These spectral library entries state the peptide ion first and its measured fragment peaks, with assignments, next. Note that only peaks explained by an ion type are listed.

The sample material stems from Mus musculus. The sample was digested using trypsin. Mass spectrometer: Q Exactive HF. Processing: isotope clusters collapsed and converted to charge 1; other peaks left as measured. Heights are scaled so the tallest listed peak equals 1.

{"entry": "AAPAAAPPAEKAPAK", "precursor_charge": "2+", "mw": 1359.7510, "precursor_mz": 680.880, "ms2": [[115.087,0.066,"a(2)"],[129.103,0.240,"y(1)-H2O"],[130.087,0.037,"y(1)-NH3"],[141.103,0.167,"int(AP-CO)"],[143.082,0.059,"b(2)"],[147.113,0.098,"y(1)"],[169.098,0.339,"int(AP)"],[240.135,0.734,"b(3)"],[283.177,0.174,"a(4)"],[311.172,0.705,"b(4)"],[315.203,0.113,"y(3)"],[337.187,0.047,"int(AAPP)"],[354.214,0.076,"a(5)"],[382.209,0.329,"b(5)"],[386.241,0.039,"y(4)"],[408.225,0.088,"int(PAAAP)"],[425.251,0.080,"a(6)"],[453.246,0.192,"b(6)"],[523.288,0.081,"int(PPAEK)"],[594.326,0.132,"int(PPAEKA)"],[811.467,0.090,"y(8)"],[908.521,1.000,"y(9)"],[979.559,0.139,"y(10)"],[1050.596,0.099,"y(11)"],[1121.635,0.053,"y(12)"],[1218.686,0.151,"y(13)"]]}
Reliability: 0.99